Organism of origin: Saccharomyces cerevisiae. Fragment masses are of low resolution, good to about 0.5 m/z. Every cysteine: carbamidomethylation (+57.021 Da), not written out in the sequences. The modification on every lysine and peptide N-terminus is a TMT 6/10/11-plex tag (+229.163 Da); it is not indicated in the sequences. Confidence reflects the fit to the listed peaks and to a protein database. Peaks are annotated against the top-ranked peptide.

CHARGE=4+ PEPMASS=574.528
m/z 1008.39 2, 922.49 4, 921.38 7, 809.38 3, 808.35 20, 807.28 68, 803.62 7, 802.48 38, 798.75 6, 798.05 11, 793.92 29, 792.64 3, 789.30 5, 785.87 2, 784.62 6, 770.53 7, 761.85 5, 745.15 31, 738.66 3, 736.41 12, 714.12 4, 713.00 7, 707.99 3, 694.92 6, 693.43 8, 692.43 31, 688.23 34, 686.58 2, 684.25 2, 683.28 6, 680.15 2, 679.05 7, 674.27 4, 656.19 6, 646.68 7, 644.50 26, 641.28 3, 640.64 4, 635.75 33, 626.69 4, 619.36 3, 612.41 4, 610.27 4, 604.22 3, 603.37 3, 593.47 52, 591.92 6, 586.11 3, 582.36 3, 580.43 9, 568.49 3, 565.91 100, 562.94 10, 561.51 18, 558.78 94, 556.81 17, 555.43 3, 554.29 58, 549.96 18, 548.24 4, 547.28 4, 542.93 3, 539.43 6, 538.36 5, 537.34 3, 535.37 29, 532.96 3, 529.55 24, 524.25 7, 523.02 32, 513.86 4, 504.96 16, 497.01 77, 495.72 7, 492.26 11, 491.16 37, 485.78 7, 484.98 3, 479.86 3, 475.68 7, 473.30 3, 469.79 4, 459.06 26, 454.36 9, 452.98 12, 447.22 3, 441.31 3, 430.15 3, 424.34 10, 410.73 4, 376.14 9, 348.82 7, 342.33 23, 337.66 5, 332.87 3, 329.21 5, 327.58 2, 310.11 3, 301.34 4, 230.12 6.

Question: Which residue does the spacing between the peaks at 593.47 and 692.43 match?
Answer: The two peaks differ by 98.96; this matches valine (V), residue mass 99.07.

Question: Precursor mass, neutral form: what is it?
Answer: By the relation M = (m/z − 1.00728) × 4, M is 2294.083 Da.

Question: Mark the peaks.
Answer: 376.14 is y1 +K; 683.28 is y3 +CM(ox); 342.33 is y3^2+; 454.36 is y5^2+ +SH; 580.43 is y7^2+ +DH; 644.50 is y8^2+ +Q; 688.23 is y9^2+ +S; 459.06 is y9^3+; 745.15 is y10^2+ +N; 497.01 is y10^3+; 802.48 is y11^2+ +D; 535.37 is y11^3+; 329.21 is b1 +V; 593.47 is b3 +YT; 692.43 is b4 +V; 921.38 is b6 +DN; 1008.39 is b7 +S; 504.96 is b7^2+; 798.05 is b12-18^2+; 523.02 is y2 or y6^2+; 807.28 is b5 or b12^2+; 684.25 is y3 M+1; 693.43 is b4 M+1; 922.49 is b6 M+1

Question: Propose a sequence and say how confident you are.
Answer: VYTVDNSQDHSHCM(ox)K (99%)

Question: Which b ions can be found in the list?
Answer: b1, b3, b4, b6 and b7.